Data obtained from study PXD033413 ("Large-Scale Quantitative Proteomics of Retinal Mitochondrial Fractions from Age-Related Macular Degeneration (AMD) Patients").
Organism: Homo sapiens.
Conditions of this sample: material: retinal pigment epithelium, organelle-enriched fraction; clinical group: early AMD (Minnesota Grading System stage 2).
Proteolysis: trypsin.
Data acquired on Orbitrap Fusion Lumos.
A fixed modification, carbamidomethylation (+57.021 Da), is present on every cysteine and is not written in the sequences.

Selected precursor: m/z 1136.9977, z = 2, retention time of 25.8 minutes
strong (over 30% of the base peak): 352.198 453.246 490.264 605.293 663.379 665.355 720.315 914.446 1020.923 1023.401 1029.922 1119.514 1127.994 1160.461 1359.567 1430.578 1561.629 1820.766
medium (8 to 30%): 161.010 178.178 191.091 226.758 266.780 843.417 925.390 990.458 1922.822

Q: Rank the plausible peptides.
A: TLHTSTAMAAQHGMDDDGTGQK
Conf.: 99%
Alternative assignments: -

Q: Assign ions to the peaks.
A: b3 = 352.198, b4 = 453.246, y5 = 490.264, y6 = 605.293, y7 = 720.315, b8 = 843.417, b9 = 914.446, y20-18(2+) = 1020.923, y10 = 1023.401, y20(2+) = 1029.922, p-18(2+) = 1127.994, y11 = 1160.461, y13 = 1359.567, y14 = 1430.578, y15 = 1561.629, y18 = 1820.766

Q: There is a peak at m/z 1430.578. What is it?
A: m/z 1430.578 represents y14, namely the last 14 residues (AAQHGMDDDGTGQK), charge 1+.

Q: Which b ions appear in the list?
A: b3, b4, b8 and b9.

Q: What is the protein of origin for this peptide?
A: Gelsolin (GSN, P06396), residues 426 to 447.